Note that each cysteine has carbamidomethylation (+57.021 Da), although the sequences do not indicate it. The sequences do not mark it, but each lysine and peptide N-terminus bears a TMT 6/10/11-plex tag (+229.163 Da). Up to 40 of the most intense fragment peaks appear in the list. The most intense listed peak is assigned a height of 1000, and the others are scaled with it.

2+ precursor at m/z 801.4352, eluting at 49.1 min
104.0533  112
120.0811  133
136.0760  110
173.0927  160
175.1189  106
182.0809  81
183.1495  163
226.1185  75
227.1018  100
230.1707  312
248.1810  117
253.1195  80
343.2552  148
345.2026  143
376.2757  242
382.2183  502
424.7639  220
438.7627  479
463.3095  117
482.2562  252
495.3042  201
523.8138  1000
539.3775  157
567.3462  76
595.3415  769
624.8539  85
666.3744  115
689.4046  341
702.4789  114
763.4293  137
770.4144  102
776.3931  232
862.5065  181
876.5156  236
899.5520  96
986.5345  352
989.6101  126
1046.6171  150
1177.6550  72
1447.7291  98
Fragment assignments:
M immonium 104.0533
Y immonium 136.0760
int AT 173.0927
y_1+ 182.0809
whole tag 230.1707
y_2+ 253.1195
b_1+ 345.2026
b_6++ 438.7627
b_2+ 482.2562
b_7++ 495.3042
b_8++ 523.8138
a_3+ 567.3462
b_3+ 595.3415
b_10++ 624.8539
b_11-H2O++ 666.3744
b_5+ 763.4293
b_6+ 876.5156
b_7+ 989.6101
b_8+ 1046.6171
b_9+ 1177.6550
Interpretation: DHIPALLGMATAY
P(correct): 99%
Molecular formula: C70[13C]4H117N16[15N]O20S | Calculated monoisotopic mass: 1600.8486 Da | Error: +4.5 ppm | Share of listed intensity explained: 57% | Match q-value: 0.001 | Protein: Tetratricopeptide repeat domain 21B (Ttc21b, A0A8I6GBB8) | Termini: one end was not made by the enzyme

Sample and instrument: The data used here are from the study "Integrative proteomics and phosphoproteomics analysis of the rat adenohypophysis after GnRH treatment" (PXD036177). The origin of the sample is Rattus norvegicus. Proteolysis was carried out with trypsin. Instrument: Q Exactive HF; fragmentation: HCD.